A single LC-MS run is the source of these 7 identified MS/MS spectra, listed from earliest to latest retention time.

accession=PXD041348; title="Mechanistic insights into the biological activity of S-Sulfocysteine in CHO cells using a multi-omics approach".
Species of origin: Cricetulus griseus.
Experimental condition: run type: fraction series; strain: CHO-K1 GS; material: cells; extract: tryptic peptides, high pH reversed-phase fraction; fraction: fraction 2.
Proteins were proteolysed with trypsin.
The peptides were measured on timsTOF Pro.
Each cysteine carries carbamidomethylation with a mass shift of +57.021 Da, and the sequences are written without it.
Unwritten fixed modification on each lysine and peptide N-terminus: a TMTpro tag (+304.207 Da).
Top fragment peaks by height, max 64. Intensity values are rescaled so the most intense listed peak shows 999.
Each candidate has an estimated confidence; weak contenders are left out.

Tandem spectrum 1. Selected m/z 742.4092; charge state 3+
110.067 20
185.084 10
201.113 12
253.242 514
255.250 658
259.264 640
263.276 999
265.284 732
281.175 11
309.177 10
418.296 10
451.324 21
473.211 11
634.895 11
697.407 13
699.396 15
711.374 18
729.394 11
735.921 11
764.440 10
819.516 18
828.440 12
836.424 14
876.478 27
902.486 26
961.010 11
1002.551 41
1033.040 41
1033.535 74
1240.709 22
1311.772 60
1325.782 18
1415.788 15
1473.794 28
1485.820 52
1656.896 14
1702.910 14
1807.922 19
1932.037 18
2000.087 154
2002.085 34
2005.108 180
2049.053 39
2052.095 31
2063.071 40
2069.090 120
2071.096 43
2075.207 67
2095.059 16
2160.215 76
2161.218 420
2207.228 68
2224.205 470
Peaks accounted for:
451.324: y1 +K
828.440: y4 +TM(ox)E
1807.922: y10
418.296: b1 +L
836.424: b5
699.396: b7^2+ +KE
764.440: y4-64
1325.782: y6-64
1656.896: y9-64
1702.910: y9-18
Peptide call: LSSEDKETM(ox)EK (90%)
Modified residues: oxidation on M9
Observed mass: 2224.206 Da

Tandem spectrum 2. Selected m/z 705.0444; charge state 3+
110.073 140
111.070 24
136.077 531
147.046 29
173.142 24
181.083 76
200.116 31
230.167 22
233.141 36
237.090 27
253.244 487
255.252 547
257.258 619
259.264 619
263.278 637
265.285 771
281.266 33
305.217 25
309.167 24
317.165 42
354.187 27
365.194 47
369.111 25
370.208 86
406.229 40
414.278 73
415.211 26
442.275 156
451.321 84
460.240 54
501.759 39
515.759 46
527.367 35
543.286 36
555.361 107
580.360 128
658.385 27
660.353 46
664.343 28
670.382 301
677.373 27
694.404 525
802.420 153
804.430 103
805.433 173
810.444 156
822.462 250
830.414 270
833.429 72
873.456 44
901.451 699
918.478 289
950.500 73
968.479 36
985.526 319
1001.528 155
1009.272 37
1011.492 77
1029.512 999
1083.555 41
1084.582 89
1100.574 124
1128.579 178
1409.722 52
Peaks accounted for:
451.321: y1 +K
580.360: y2 +E
694.404: y3 +N
822.462: y4 +Q
985.526: y5 +Y
1084.582: y6 +V
442.275: b1 +H
555.361: b2 +I
670.382: b3 +D
830.414: b4 +C
901.451: b5 +A
1029.512: b6 +Q
1128.579: b7 +V
677.373: y3-17
805.433: y4-17
1011.492: b6-18
414.278: a1
527.367: a2
802.420: a4
873.456: a5
110.073: imm(H)
136.077: imm(Y)
Peptide call: HIDCAQVYQNEK (90%)
Modified residues: only the fixed ones
From protein: aldose reductase (Akr1b1, G3HH30)
Organism: Cricetulus griseus
Observed mass: 2112.111 Da

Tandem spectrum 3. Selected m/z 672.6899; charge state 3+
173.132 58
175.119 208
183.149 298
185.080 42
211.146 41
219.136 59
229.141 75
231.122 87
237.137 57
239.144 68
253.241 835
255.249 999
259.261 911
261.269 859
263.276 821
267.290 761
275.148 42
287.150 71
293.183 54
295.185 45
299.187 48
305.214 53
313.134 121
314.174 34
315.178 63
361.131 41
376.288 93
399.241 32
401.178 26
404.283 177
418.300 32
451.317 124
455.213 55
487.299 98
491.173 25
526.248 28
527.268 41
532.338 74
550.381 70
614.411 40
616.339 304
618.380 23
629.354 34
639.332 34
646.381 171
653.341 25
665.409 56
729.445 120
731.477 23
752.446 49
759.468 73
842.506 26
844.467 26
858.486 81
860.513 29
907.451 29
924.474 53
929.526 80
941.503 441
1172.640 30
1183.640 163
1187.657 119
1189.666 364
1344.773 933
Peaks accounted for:
451.317: y1 +K
550.381: y2 +V
665.409: y3 +D
752.446: y4 +S
418.300: b1 +L
532.338: b2 +N
646.381: b3 +N
759.468: b4 +L
860.513: b5 +T
629.354: b3-17
842.506: b5-18
618.380: a3
305.214: intact tag
Peptide call: LNNLTCDESDVK (90%)
Modified residues: only the fixed ones
From protein: Elongator complex protein 4 (Elp4, A0A9J7JU71)
Organism: Cricetulus griseus
Observed mass: 2015.048 Da
Likely also present: VPLDEALQR (2+, m/z 672.89): y1 175.119, y4 487.299, y5 616.339, b4 729.445, b5 858.486, b6 929.526, y8 941.503

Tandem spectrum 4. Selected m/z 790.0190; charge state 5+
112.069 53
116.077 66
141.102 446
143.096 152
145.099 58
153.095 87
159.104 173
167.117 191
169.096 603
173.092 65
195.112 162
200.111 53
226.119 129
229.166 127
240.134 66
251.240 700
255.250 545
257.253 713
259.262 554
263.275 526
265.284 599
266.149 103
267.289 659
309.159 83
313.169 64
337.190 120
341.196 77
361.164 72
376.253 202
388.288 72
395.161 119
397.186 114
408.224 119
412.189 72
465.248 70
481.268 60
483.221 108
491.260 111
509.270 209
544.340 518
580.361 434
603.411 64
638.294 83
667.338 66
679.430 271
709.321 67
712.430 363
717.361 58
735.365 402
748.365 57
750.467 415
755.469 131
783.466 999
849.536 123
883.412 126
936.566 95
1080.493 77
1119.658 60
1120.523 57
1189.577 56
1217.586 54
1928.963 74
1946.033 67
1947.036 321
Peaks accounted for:
580.361: y2 +KE
679.430: y3 +V
750.467: y4 +A
849.536: y5 +V
936.566: y6 +S
1947.036: y17
376.253: b1 +A
544.340: b3 +PA
712.430: b5 +PA
783.466: b6 +A
755.469: a6
240.134: int APA
266.149: int PAP
408.224: int PAPAA
483.221: int PQGEA
509.270: int PPAAAT
603.411: int AVK
Peptide call: APAPAAPPAAATPEPQGEAPPAAATASSEQSVAVKE (90%)
Modified residues: only the fixed ones
From protein: Brain abundant, membrane attached signal protein 1 (LOC113833947, A0A8C2LTY0)
Organism: Cricetulus griseus
Observed mass: 3945.059 Da

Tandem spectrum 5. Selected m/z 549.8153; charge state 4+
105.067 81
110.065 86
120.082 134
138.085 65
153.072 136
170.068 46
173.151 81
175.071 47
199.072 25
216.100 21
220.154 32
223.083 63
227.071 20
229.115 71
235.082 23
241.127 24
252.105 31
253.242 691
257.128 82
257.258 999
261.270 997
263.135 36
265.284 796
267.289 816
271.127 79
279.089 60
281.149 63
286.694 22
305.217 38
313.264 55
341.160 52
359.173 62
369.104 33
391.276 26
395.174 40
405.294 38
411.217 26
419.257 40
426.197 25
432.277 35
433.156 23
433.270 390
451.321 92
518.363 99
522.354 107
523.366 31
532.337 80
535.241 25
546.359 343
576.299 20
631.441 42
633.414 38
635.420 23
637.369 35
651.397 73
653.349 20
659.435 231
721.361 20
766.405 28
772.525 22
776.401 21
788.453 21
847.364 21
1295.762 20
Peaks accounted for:
451.321: y1 +K
522.354: y2 +A
651.397: y3 +E
433.270: b1 +Q
546.359: b2 +L
659.435: b3 +L
772.525: b4 +L
518.363: a2
631.441: a3
Peptide call: QLLLDSQSQLDEAK (99%)
Modified residues: only the fixed ones
Observed mass: 2195.232 Da

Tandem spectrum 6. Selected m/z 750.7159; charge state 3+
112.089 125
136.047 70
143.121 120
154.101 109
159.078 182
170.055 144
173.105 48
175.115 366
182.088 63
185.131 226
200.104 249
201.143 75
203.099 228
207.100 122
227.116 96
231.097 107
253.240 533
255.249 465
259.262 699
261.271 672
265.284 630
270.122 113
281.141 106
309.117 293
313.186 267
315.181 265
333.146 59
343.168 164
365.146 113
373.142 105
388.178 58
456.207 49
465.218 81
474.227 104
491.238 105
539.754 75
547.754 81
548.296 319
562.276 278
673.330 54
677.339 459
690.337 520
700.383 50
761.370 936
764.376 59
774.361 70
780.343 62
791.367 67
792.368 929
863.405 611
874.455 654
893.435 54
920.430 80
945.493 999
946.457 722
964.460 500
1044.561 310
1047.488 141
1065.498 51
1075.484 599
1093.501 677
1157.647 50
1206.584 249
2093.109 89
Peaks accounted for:
491.238: y4
562.276: y5 +A
690.337: y6 +Q
761.370: y7 +A
874.455: y8 +L
945.493: y9 +A
1044.561: y10 +V
1157.647: y11 +L
548.296: b2 +NE
677.339: b3 +E
792.368: b4 +D
863.405: b5 +A
964.460: b6 +T
1093.501: b7 +E
1206.584: b8 +L
343.168: y3-17
774.361: b4-18
1075.484: b7-18
764.376: a4
1065.498: a7
200.104: int AQ
231.097: int TE
313.186: int LAQ
Peptide call: NEEDATELVALAQAMNAR (99%)
Modified residues: only the fixed ones
From protein: Ubiquitin-like modifier-activating enzyme 1 (Uba1, G3IBG3)
Organism: Cricetulus griseus
Observed mass: 2249.126 Da

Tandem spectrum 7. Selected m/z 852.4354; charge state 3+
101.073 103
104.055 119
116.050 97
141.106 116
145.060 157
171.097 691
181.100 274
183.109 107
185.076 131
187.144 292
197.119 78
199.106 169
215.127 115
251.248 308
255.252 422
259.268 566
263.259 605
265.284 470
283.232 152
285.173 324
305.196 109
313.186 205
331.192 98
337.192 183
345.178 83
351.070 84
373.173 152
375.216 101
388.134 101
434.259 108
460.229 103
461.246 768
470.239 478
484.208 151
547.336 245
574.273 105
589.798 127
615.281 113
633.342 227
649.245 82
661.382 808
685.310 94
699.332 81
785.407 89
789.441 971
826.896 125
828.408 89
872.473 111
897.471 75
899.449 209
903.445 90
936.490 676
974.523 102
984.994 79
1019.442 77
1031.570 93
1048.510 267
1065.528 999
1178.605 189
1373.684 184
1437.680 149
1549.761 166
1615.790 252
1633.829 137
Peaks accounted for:
461.246: y4
434.259: b1 +E
547.336: b2 +I
661.382: b3 +N
789.441: b4 +Q
936.490: b5 +M(ox)
1065.528: b6 +E
1178.605: b7 +I
1437.680: b10 +SGD
1048.510: b6-17
1373.684: b10-64
1633.829: b12-18
373.173: int ISGD
104.055: imm(M)
Peptide call: EINQM(ox)EISGDITLTSAAPTMI (90%)
Modified residues: oxidation on M5
Observed mass: 2554.284 Da